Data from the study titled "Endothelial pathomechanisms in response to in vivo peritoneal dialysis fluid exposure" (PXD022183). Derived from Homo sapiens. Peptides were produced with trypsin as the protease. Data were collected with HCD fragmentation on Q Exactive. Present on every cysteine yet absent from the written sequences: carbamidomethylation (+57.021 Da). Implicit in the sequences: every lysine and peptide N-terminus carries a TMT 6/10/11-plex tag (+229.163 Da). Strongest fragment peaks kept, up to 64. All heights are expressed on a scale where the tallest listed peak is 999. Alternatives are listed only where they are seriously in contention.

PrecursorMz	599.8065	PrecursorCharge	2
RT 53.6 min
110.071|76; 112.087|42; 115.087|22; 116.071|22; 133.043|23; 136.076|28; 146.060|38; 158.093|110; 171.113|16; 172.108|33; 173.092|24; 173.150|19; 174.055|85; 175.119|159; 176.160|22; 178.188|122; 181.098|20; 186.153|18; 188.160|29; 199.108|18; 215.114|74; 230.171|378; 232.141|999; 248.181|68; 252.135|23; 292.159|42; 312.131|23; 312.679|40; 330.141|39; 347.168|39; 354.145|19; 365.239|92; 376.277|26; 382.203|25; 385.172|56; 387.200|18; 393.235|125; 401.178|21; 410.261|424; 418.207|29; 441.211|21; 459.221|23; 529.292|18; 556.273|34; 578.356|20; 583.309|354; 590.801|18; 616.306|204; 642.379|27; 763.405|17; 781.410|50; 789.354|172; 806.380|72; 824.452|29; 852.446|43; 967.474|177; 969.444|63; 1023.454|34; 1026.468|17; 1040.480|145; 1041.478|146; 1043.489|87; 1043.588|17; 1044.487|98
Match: YW[Trp->Kynurenin]PTADGR
ID confidence: 90%
Formula: C51[13C]4H80N13[15N]O16; Monoisotopic mass: 1197.5981 Da; Matched intensity: 63%; Cleavages seen: 6 of 7; Order not fixed by the main ion series: P3-T4
Peak assignments: Imm-R-NH3 112.087, Imm-Y 136.076, y1-NH3 158.093, int. PT-CO 171.113, int. TA 173.092, y1 175.119, int. PT-H2O 181.098, int. PT 199.108, y2-NH3 215.114, intact tag 230.171, y2 232.141, y3-NH3 330.141, y3 347.168, a1 365.239, int. PTAD 385.172, b1 393.235, y4-NH3 401.178, y4 418.207, b2 583.309, precursor-H2O^2 590.801, y6 616.306, b4-H2O 763.405, b4 781.410, y7-NH3 789.354, y7 806.380, a5 824.452, b5 852.446, b6 967.474